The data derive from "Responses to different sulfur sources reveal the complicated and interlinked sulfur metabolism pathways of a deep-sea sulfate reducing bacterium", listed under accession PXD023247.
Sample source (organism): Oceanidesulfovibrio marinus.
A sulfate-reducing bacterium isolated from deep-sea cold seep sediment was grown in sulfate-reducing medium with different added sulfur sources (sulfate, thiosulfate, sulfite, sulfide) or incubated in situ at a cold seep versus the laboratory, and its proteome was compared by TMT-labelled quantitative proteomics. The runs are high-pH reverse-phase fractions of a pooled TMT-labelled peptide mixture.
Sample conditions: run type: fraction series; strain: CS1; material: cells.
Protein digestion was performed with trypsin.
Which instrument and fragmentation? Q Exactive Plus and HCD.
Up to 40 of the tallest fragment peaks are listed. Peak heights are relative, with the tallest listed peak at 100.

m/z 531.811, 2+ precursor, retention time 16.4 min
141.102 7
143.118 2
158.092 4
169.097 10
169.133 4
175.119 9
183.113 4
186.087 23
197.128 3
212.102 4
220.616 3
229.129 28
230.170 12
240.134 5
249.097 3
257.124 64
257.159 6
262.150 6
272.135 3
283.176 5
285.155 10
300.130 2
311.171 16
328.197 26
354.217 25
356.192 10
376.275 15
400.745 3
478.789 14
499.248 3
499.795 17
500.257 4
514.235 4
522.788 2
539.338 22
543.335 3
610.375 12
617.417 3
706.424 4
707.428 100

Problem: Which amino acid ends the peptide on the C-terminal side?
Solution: Lysine [K].

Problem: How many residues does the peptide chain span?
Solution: Its length is 9 residues.

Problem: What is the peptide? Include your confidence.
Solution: AGGAVPAYK[+229.1629]
Chance of being right: 0.99

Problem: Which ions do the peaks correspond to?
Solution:
- internal-PA-CO, 141.10
- a3, 158.09
- internal-PA, 169.10
- internal-VP-CO, 169.13
- b3, 186.09
- internal-VP, 197.13
- a4, 229.13
- tag ion, 230.17
- b4, 257.12
- internal-GGAV, 285.16
- a5, 328.20
- y4++, 354.22
- b5, 356.19
- y1, 376.28
- y2, 539.34
- y3, 610.38
- y4, 707.43

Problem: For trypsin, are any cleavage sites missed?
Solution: Zero.

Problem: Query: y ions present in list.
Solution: y1, y2, y3 and y4.

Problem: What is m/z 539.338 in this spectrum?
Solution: For m/z 539.338, the assignment is y2: the last 2 residues (YK), charge 1+.

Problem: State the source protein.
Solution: MobA-like NTP transferase domain-containing protein (E8L03_15685, A0ABX6NL05), residues 120 to 128 (shared; other genes: 1).